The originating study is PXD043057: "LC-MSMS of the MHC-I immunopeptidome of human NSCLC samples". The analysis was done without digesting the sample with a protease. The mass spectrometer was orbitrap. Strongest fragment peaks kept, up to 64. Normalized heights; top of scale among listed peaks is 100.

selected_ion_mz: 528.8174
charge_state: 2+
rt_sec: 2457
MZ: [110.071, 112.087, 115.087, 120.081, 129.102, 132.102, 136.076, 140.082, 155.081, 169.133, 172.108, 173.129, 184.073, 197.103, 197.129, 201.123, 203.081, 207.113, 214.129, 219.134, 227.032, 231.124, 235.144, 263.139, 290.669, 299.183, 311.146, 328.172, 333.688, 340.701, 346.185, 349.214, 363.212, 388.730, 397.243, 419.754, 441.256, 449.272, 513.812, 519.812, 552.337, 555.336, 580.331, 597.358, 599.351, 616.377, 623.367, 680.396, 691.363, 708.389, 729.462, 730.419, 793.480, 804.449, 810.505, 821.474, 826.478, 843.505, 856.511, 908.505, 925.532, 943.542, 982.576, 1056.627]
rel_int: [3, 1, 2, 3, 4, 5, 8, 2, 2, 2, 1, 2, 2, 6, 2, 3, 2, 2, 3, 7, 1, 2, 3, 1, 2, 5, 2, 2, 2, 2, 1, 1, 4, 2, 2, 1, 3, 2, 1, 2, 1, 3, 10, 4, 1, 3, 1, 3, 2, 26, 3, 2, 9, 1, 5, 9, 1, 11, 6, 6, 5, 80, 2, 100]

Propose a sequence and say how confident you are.
GRNIRQLSL
Reliability: 0.99
Also possible: nothing close

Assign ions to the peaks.
R-NH3 immonium = 112.087 | y(1) = 132.102 | b(2)-NH3 = 197.103 | y(2)-H2O = 201.123 | b(2) = 214.129 | y(2) = 219.134 | b(5)-NH3++ = 290.669 | b(5)++ = 299.183 | b(3)-NH3 = 311.146 | b(3) = 328.172 | b(6)++ = 363.212 | b(7)++ = 419.754 | b(4) = 441.256 | precursor-H2O++ = 519.812 | b(5)-NH3 = 580.331 | b(5) = 597.358 | y(5)-NH3 = 599.351 | y(5) = 616.377 | b(6)-NH3 = 708.389 | y(6) = 729.462 | b(7)-NH3 = 821.474 | y(7)-NH3 = 826.478 | y(7) = 843.505 | b(8)-NH3 = 908.505 | b(8) = 925.532 | y(8)-NH3 = 982.576 | precursor = 1056.627

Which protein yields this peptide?
Suppressor of SWI4 1 homolog (PPAN, Q9NQ55), residues 40 to 48.